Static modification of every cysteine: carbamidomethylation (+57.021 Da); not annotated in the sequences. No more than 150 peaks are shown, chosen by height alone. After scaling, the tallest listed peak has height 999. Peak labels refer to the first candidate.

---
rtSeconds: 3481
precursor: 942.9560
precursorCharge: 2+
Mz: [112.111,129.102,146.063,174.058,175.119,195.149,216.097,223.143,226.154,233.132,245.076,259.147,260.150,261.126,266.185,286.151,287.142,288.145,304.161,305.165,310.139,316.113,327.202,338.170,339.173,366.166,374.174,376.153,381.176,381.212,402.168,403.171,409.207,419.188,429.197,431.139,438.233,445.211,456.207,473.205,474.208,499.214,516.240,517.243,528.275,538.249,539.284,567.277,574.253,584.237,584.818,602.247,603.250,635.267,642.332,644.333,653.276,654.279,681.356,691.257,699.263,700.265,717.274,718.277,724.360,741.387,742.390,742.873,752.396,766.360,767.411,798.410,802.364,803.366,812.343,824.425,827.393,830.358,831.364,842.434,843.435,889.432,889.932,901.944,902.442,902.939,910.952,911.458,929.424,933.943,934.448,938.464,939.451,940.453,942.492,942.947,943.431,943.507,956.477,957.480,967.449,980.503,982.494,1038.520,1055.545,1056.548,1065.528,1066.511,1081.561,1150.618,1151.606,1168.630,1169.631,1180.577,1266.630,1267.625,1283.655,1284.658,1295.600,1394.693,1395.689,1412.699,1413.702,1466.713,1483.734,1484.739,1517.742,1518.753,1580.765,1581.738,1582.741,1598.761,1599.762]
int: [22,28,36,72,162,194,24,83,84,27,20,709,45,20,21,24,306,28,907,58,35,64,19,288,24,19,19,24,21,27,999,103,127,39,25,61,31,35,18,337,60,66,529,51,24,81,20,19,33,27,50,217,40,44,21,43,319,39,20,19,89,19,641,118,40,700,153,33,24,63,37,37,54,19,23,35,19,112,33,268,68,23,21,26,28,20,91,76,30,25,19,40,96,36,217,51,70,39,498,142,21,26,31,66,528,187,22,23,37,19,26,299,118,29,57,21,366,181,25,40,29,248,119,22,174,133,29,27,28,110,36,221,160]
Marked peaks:
- y1 +R, 175.12
- y2 +E, 304.16
- y3 +D, 419.19
- y4 +P, 516.24
- y5 +K, 644.33
- y6 +P, 741.39
- y7 +T, 842.43
- y8 +N, 956.48
- y9 +V, 1055.55
- y9^2, 528.28
- y10 +I, 1168.63
- y10^2, 584.82
- y11 +D, 1283.66
- y11^2, 642.33
- y12 +E, 1412.70
- y13 +A, 1483.73
- y14 +D, 1598.76
- b1 +[Acetyl]-M, 174.06
- b2 +L, 287.14
- b3 +D, 402.17
- b4 +A, 473.21
- b5 +E, 602.25
- b6 +D, 717.27
- b7 +I, 830.36
- b8 +V, 929.42
- b13, 1466.71
- b14 +D, 1581.74
- y2-H2O, 286.15
- y4-NH3, 499.21
- y6-NH3, 724.36
- y7-H2O, 824.43
- y8-H2O, 938.46
- y8-NH3, 939.45
- y9-NH3, 1038.52
- y10-H2O, 1150.62
- y10-NH3, 1151.61
- y11-NH3, 1266.63
- y12-H2O, 1394.69
- b5-H2O, 584.24
- b6-H2O, 699.26
- b7-H2O, 812.34
- a1, 146.06
- a2, 259.15
- a3, 374.17
- a4, 445.21
- a5, 574.25
- a7, 802.36
- precursor-H2O^2, 933.94
- precursor^2, 942.95
- int. NT, 216.10
- int. PK, 226.15
- int. ED, 245.08
- int. DAE, 316.11
- int. IVN, 327.20
- int. LDAE, 429.20
- int. DAED, 431.14
- int. PKPD, 438.23
- int. PKPDE, 567.28
- a2+i, 260.15
- b2+i, 288.15
- y2+i, 305.17
- b3+i, 403.17
- b4+i, 474.21
- y4+i, 517.24
- b5+i, 603.25
- b6-H2O+i, 700.27
- b6+i, 718.28
- y6+i, 742.39
- a7+i, 803.37
- b7+i, 831.36
- y7+i, 843.44
- precursor-H2O^2+i, 934.45
- y8-NH3+i, 940.45
- y8+i, 957.48
- y9+i, 1056.55
- y10+i, 1169.63
- y11-NH3+i, 1267.63
- y11+i, 1284.66
- y12-H2O+i, 1395.69
- y12+i, 1413.70
- y13+i, 1484.74
- b14+i, 1582.74
- y14+i, 1599.76
Ranked matches:
1. [Acetyl]-MLDAEDIVNTPKPDER (confident)
Modified residues: acetylation on the N-terminus
Formula: C79H129N21O30S
Monoisotopic mass: 1883.8935 Da
Explained intensity: 82%
Bonds covered: 15 of 15

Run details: The biological source of the sample is Homo sapiens. Sample conditions: clinical group: histologically normal; time: adult; material: heart; extract: SDS-PAGE gel protein fractionation; method: gel fractionation, LTQ Orbitrap Elite; fraction: 08. Digest: trypsin. Fragmentation was done with HCD.